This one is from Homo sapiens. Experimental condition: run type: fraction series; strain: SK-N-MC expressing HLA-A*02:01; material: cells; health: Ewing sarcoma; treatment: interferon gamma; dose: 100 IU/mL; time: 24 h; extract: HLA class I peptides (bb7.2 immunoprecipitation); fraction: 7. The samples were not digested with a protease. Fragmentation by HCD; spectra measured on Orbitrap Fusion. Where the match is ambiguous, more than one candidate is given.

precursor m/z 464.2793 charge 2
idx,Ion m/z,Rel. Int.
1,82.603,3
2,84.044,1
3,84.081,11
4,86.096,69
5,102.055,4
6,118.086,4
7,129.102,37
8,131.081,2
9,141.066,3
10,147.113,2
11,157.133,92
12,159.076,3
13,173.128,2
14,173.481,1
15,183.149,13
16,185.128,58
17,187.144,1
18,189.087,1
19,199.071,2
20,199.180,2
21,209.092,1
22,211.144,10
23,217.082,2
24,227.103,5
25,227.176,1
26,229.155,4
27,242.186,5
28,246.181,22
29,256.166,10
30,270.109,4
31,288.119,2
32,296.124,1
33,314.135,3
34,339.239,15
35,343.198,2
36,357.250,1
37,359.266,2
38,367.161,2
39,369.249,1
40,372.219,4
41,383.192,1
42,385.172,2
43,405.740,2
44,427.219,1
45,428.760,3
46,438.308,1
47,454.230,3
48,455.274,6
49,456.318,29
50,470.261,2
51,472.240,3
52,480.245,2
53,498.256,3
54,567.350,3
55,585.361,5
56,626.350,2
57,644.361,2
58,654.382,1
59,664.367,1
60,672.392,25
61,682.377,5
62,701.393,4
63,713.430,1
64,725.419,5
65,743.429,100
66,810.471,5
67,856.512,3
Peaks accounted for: imm(E-H2O) 84.044 | imm(K-NH3) 84.081 | imm(L/I) 86.096 | imm(E) 102.055 | y1 118.086 | internal AS-CO 131.081 | internal AS-H2O 141.066 | a2 157.133 | internal AS 159.076 | internal PL-CO 183.149 | b2 185.128 | internal SE-CO 189.087 | internal SE-H2O 199.071 | internal EP-H2O 209.092 | internal PL 211.144 | internal SE 217.082 | internal EP 227.103 | y2-NH3 229.155 | internal LK 242.186 | y2 246.181 | b3 256.166 | internal ASE-H2O 270.109 | internal ASE 288.119 | internal SEP-H2O 296.124 | internal SEP 314.135 | internal PLK 339.239 | b4 343.198 | y3 359.266 | y7(2+) 372.219 | internal ASEP 385.172 | b8(2+) 405.740 | internal SEPL 427.219 | y8(2+) 428.760 | y4-H2O 438.308 | b5-H2O 454.230 | precursor-H2O(2+) 455.274 | y4 456.318 | b5 472.240 | y5-H2O 567.350 | y5 585.361 | y6-H2O 654.382 | b7-H2O 664.367 | y6 672.392 | b7 682.377 | y7-H2O 725.419 | y7 743.429 | b8 810.471 | y8 856.512
Possible identities:
1) ALASEPLKV | 99%
Formula: C42H74N10O13; Error: +0.4 ppm; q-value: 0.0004; Protein match: Oxidation resistance protein 1 (OXR1, Q8N573); Species: Homo sapiens; Measured neutral mass: 926.544 Da; Order not fixed by the main ion series: none